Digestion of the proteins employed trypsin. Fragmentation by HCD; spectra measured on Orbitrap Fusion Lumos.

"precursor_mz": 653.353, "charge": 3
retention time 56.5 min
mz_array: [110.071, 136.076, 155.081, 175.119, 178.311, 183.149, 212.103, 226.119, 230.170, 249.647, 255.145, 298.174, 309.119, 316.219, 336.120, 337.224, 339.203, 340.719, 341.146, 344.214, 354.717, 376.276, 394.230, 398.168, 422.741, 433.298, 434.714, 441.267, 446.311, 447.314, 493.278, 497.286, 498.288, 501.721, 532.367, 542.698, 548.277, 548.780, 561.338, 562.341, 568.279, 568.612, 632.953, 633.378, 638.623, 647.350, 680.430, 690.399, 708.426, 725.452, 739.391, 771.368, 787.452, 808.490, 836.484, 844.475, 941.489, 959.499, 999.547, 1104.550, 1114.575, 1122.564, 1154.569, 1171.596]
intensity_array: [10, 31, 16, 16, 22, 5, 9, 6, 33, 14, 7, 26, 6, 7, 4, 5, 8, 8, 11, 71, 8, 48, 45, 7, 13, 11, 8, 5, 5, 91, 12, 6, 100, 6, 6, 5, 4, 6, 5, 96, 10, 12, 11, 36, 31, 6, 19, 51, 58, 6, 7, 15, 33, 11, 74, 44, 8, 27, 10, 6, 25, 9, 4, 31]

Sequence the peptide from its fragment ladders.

Precursor record: m/z 653.353 | charge 3+ | neutral mass 1957.037 Da.

The y-ion series, read from the C-terminus, with a start of 19.018 (water plus a proton):
y1 376.276: +357.258 = K(+229.16)
y2 447.314: +71.038 = A
y3 562.341: +115.027 = D
y4 633.378: +71.037 = A
y5 690.399: +57.021 = G
y6 787.452: +97.053 = P
y7 844.475: +57.023 = G
y8 959.499: +115.024 = D
y9 1122.564: +163.065 = Y
From the final y ion to the whole peptide (MH+): 835.48 = an unassigned stretch

Stepping through the b ions from the N-terminus, beginning from a proton (1.007):
b1 344.214: +343.207 = N with the terminal +229.16
b2 441.267: +97.053 = P
b3 498.288: +57.021 = G
b5 708.426: +210.138 = perhaps L/I + P (order unknown)
b6 836.484: +128.058 = Q
b7 999.547: +163.063 = Y
b8 1114.575: +115.028 = D
b9 1171.596: +57.021 = G

From these steps alone: [TMT6plex]-NPG<210.138>QYDGPGADAK[TMT6plex].

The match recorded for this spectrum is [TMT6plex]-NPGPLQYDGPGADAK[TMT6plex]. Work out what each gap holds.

210.138 Da is PL, whose residues add up to 210.137.
The whole peptide comes to 1957.031 Da, against 1957.037 measured.

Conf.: 99%
What each peak is: imm(Y) = 136.076 | internal PG = 155.081 | internal GPG = 212.103 | internal PGA = 226.119 | tag ion = 230.170 | a1 = 316.219 | internal YDG = 336.120 | internal PLQ = 339.203 | internal PGAD = 341.146 | b1 = 344.214 | y1 = 376.276 | y6(2+) = 394.230 | y7(2+) = 422.741 | b2 = 441.267 | y2 = 447.314 | internal PGPLQ = 493.278 | b3 = 498.288 | y3 = 562.341 | y4 = 633.378 | parent-H2O(3+) = 647.350 | a5 = 680.430 | y5 = 690.399 | b5 = 708.426 | y6 = 787.452 | a6 = 808.490 | b6 = 836.484 | y7 = 844.475 | y8-H2O = 941.489 | y8 = 959.499 | b7 = 999.547 | y9-H2O = 1104.550 | b8 = 1114.575 | y9 = 1122.564 | b9-NH3 = 1154.569 | b9 = 1171.596